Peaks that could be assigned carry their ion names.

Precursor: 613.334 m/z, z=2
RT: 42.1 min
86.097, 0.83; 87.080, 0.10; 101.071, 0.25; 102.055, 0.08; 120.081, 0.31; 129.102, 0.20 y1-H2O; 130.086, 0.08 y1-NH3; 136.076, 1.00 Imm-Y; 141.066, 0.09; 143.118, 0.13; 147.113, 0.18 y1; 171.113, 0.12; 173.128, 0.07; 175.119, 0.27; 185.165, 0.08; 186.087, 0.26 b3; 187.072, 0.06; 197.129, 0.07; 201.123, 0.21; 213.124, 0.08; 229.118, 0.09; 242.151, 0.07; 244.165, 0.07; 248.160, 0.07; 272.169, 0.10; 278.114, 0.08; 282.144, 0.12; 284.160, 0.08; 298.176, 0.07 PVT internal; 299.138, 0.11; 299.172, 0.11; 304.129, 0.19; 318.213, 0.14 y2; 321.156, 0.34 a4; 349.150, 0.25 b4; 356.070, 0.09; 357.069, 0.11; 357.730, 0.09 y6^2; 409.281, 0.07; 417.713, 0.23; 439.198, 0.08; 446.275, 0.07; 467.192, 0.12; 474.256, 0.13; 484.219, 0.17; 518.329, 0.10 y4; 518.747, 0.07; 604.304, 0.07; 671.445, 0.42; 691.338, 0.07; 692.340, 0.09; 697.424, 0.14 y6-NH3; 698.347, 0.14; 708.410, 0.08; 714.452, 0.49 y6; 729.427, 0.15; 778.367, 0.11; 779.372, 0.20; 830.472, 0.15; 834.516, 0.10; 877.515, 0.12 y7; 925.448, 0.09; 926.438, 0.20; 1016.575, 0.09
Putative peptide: GGAYYPVTVK[+43.0058]K - 90%
Mods: carbamylation on K10
Elemental formula: C57H88N14O16
Theoretical neutral mass: 1224.6503 Da
Intensity explained: 33%
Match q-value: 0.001
Protein: Methylcrotonoyl-CoA carboxylase beta chain, mitochondrial (MCCC2, Q9HCC0)
Location: 142-152
Protein's organism: Homo sapiens
Measured neutral mass: 1224.653 Da
Stretches of unproven order: G1-A3, P6-V7, T8-V9

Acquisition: The sample material stems from Homo sapiens. enzyme=trypsin. Fragment spectra were generated by HCD and measured on Q Exactive HF.